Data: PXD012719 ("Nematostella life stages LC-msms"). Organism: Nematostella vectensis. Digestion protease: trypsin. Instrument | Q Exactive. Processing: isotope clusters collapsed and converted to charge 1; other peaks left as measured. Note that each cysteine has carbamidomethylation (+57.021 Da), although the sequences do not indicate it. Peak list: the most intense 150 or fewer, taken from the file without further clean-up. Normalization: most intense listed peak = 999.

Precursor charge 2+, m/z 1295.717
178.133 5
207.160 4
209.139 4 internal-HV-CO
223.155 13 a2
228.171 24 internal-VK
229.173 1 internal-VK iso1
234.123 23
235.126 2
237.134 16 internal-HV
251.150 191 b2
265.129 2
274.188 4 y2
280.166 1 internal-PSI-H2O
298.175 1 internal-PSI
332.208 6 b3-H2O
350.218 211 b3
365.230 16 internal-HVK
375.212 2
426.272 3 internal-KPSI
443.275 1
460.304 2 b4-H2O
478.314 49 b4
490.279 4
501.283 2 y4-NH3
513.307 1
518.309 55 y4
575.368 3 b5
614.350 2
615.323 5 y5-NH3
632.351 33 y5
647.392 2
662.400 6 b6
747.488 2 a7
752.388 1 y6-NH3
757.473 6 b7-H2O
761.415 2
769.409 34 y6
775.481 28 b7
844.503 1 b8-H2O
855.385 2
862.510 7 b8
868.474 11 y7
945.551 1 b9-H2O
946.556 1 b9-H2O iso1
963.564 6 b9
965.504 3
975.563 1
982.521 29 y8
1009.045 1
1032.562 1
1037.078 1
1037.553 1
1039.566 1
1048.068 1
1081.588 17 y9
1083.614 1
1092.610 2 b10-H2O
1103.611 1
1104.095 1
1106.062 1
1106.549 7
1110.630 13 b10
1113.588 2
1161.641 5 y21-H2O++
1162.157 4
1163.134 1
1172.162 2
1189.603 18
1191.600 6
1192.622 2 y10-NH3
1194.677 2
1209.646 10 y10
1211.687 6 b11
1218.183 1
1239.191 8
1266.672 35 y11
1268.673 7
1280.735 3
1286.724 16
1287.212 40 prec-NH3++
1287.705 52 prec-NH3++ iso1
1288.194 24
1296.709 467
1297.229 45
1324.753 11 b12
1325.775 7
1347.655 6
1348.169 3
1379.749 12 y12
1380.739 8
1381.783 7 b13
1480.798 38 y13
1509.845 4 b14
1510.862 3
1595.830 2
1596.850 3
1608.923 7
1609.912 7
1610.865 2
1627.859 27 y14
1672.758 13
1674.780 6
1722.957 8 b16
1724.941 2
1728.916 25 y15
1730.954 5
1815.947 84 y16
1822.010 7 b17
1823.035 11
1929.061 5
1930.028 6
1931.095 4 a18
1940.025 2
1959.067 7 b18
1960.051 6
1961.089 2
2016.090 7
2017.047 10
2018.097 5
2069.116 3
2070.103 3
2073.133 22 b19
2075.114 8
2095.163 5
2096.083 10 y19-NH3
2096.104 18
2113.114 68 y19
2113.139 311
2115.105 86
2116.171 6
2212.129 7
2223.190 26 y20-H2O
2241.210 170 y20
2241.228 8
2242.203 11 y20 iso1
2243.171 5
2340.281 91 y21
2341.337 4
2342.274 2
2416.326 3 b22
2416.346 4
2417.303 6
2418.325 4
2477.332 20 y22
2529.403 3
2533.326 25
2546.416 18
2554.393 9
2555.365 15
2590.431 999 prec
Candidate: LHVKPSISTFTLGQVNVHNPFVR
Confidence: secure, 99%
Molecular formula: C119H188N34O31; Matched intensity: 66%; Protein match: Vitellogenin (NEMVEDRAFT_v1g205229, A7S177); Location: 956-978; Precursor neutral mass: 2589.419 Da; Order not fixed by the main ion series: P20-F21